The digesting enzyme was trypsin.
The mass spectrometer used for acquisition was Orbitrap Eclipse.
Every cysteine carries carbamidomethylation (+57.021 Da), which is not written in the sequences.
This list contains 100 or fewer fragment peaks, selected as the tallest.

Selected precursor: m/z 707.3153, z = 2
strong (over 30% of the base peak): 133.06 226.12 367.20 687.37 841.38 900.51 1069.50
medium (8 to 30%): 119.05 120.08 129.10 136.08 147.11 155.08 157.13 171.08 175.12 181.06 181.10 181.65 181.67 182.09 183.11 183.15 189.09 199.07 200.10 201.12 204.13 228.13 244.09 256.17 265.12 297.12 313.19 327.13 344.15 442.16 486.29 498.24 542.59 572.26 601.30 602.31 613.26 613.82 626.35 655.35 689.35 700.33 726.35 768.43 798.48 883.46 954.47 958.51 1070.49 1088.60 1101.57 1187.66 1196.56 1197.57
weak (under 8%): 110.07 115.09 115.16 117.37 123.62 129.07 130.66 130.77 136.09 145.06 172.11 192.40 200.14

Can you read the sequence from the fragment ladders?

At charge 2+, a precursor m/z of 707.3153 gives a neutral mass of 1412.616 Da.

y-ion ladder, read starting at the C-terminus, from H2O plus a proton (19.018):
y1 147.11: +128.09 = K
y2 204.13: +57.02 = G
y3 367.20: +163.07 = Y
y4 498.24: +131.04 = M
y5 613.26: +115.02 = D
y6 726.35: +113.09 = L/I
y7 841.38: +115.03 = D
y8 954.47: +113.09 = L/I
y9 1069.50: +115.03 = D
Between the last y ion and the whole peptide (MH+): 344.12 = a stretch that the mass alone does not identify

Combined: [gap 344.12]DLDLDMYGK. These steps give only the mass of each gap. L stands for leucine or isoleucine, which have the same mass.

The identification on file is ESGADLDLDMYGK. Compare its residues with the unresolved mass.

ESGA weighs 344.133, for the gap of 344.12.
Its calculated mass is 1412.613 Da, and the precursor gives 1412.616.

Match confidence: almost certain
Fragment assignments: 129.10 -> y1-H2O; 136.08 -> imm. Y; 147.11 -> y1; 189.09 -> a2; 199.07 -> b2-H2O; 204.13 -> y2; 244.09 -> int GAD; 327.13 -> b4-H2O; 344.15 -> int DLD; 367.20 -> y3; 442.16 -> b5-H2O; 498.24 -> y4; 613.26 -> y5; 726.35 -> y6; 841.38 -> y7; 954.47 -> y8; 1069.50 -> y9